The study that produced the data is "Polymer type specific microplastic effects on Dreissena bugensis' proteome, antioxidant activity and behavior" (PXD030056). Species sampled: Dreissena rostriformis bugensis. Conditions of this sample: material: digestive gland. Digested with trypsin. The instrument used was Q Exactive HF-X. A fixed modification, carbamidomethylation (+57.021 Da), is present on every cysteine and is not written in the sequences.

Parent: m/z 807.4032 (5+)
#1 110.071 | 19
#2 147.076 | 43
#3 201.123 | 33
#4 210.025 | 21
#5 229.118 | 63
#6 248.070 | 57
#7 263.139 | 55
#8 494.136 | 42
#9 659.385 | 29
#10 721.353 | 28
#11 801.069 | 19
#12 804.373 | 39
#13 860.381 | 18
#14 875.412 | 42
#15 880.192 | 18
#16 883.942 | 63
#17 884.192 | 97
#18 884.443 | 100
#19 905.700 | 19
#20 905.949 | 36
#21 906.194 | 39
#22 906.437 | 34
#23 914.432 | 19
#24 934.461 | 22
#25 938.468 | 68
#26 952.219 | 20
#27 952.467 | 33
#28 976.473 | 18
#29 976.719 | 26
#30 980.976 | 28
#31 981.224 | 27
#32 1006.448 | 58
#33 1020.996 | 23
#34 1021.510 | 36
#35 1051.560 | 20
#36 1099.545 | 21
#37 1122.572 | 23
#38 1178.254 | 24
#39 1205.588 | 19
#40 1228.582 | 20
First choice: IDANSPAEEAGLKENDRIVEVNNVNIESESHGQVISR
Reliability: about even
Neutral mass: 4031.980 Da
Peak annotations: {"H immonium": 110.071, "a2": 201.123, "b2": 229.118, "y6": 659.385, "b17(2+)": 905.949, "y10": 1099.545, "y32(3+)": 1178.254, "y11": 1228.582}